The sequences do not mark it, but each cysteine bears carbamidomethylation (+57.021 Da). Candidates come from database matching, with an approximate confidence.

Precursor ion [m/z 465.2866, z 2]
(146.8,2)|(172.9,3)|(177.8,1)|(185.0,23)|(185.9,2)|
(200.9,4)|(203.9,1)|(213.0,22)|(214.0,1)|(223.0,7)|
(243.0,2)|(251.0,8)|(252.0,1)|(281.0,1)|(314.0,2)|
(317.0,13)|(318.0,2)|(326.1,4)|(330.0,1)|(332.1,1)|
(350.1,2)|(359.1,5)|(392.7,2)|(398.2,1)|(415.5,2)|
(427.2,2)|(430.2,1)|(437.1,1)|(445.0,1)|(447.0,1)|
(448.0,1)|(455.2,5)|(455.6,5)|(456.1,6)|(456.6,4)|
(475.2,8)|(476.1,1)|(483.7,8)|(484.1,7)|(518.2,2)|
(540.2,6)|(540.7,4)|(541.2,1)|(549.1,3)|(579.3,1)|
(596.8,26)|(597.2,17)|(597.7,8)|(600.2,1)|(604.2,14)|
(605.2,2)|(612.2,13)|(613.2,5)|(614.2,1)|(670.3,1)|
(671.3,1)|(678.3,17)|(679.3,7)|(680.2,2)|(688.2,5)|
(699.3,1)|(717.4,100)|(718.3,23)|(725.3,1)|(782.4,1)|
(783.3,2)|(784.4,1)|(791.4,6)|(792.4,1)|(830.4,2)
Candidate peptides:
  VILEGTGLK, probability 0.99
Bonds covered: 6 of 8
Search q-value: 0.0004
Residues whose order the peaks leave open: G5-T6, G7-L8
Interpreted peaks: 717.4 -> y7; 185.0 -> a2; 718.3 -> y7 M+1; 213.0 -> b2; 604.2 -> y6; 317.0 -> y3; 475.2 -> y5; 359.1 -> y7++; 455.2 -> b4; 326.1 -> b3; 830.4 -> y8; 427.2 -> a4; 605.2 -> y6 M+1; 783.3 -> b8; 784.4 -> b8 M+1; 476.1 -> y5 M+1

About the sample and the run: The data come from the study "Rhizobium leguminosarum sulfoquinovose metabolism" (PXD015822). Species sampled: Rhizobium cf. leguminosarum. Recorded for this sample: material: whole cell lysate; treatment: sulfoquinovose. Proteins were subjected to digestion with trypsin. Instrument: LTQ Orbitrap Elite; fragmentation: CID. The fragment scans are low resolution (about ±0.5 m/z).